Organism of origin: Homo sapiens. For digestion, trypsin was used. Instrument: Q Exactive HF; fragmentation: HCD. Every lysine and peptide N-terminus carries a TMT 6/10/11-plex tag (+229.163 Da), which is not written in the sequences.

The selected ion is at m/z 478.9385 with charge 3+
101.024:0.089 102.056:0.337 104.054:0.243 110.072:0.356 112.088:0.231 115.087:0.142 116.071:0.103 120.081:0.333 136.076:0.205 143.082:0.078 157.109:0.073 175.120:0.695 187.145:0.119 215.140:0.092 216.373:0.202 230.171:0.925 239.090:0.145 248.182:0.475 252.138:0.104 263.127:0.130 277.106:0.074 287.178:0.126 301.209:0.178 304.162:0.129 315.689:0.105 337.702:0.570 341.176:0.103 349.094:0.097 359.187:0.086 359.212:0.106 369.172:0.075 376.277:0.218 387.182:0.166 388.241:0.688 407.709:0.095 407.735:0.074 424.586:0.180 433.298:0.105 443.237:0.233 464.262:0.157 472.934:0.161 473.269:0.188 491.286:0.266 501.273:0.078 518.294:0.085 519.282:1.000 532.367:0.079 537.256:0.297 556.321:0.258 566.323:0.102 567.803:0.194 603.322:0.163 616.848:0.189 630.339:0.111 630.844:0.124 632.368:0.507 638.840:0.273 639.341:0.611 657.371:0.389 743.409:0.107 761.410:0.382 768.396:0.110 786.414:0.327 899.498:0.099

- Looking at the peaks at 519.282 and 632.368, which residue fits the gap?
  Subtraction gives 113.086, which matches the residue mass of leucine or isoleucine (L/I) (113.084).

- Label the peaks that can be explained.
  102.056 → Imm-E
104.054 → Imm-M
112.088 → Imm-R-NH3
157.109 → y(1)-H2O
175.120 → y(1)
187.145 → internal TL-CO
215.140 → internal TL
230.171 → tag ion
287.178 → y(4)^2
301.209 → b(1)
304.162 → y(2)
337.702 → y(5)^2
388.241 → b(2)
443.237 → y(3)-NH3
472.934 → p-H2O^3
473.269 → p-H2O^3+i
491.286 → a(3)
501.273 → b(3)-H2O
519.282 → b(3)
556.321 → y(4)-NH3
566.323 → b(8)^2
567.803 → y(9)^2
630.844 → b(9)^2
632.368 → b(4)
657.371 → y(5)-NH3
761.410 → b(5)
786.414 → y(6)-NH3
899.498 → y(7)-NH3

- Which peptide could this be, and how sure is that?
  ASMLETLRER (99%)

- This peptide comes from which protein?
  Caveolae-associated protein 3 (CAVIN3, Q969G5), residues 33 to 42.

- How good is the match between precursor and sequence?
  m/z (calc) = 478.9361; error = +5.1 ppm.

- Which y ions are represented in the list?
  y1, y2, y4, y5 and y9.

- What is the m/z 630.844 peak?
  mz=630.844; ion=b(9)^2; description=the first 9 residues (ASMLETLRE), charge 2+